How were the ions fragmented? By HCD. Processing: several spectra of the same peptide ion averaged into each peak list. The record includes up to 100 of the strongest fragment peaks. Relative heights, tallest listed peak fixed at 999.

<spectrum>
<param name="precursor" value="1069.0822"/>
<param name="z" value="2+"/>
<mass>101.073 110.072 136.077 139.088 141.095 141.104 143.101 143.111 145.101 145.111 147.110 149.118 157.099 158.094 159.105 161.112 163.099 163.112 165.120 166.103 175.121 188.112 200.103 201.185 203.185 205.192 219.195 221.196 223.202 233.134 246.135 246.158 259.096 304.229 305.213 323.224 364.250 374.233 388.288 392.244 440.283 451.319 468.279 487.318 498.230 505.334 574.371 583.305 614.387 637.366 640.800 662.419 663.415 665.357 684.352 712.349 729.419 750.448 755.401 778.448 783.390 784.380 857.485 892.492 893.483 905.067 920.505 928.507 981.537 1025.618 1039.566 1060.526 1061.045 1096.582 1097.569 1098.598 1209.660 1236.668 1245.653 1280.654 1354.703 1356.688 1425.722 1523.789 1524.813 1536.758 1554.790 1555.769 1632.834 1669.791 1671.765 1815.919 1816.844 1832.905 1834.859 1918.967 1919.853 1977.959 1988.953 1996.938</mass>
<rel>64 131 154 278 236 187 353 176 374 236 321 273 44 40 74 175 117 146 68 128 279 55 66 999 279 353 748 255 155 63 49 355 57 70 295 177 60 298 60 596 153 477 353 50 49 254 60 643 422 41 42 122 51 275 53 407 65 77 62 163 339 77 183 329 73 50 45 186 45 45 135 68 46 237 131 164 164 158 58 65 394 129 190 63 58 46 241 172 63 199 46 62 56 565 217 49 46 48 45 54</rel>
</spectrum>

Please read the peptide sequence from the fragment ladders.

The precursor appears at m/z 1069.0822 with charge 2+; its neutral mass is 2136.150 Da.

The y ions, taken from the C-terminus, build up from water plus a proton (19.018):
y1 451.319: +432.301 = K(+304.21)
y2 614.387: +163.068 = Y
y3 729.419: +115.032 = D
y4 857.485: +128.066 = Q
y5 928.507: +71.022 = A
y7 1098.598: +170.091 = a gap (could be A + V, or G + L/I, in either order)
y8 1245.653: +147.055 = F
From the last y ion to the intact peptide (MH+): 891.50 = a stretch that the mass alone does not identify

Reading the b ions from the N-terminus, with a proton (1.007) as the start:
b1 392.244: +391.237 = S with the terminal +304.21
b2 505.334: +113.090 = L/I
b 665.357: +160.023 = a gap (could be C + G, in either order)
b 778.448: +113.091 = L/I
b 892.492: +114.044 = N
b 1039.566: +147.074 = F
b 1096.582: +57.016 = G
b 1209.660: +113.078 = L/I
b 1523.789: +314.129 = a gap (could be Q + W, in either order)
Step from the last b ion to MH+ less water: 595.36 = a gap (could be K(+304.21) + Y, in either order)

Result: [iTRAQ8plex]-SL{160.023}LNFGLAQDYK[iTRAQ8plex], incomplete where a mass is shown. Leu and Ile weigh the same, so both are written L.

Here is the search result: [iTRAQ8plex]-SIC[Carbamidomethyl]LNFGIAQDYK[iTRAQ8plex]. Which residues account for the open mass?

- C[Carbamidomethyl]: calculated 160.031, observed 160.023
Calculated mass 2136.150 Da; observed 2136.150 Da.

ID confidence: 99%
Fragment annotation: y1+ (451.319), y2+ (614.387), y3+ (729.419), y4+ (857.485), y5+ (928.507), y7+ (1098.598), y8+ (1245.653), y11+ (1632.834), b1+ (392.244), b2+ (505.334), b3+ (665.357), b4+ (778.448), b5+ (892.492), b6+ (1039.566), b7+ (1096.582), b8+ (1209.660), b11+ (1523.789), b2-H2O+ (487.318), b12-NH3+ (1669.791), a1+ (364.250), a3+ (637.366), a4+ (750.448), Imm-Q (101.073), Imm-Y (136.077), intact tag (305.213), b5+ 13C (893.483), b7+ 13C (1097.569), b11+ 13C (1524.813)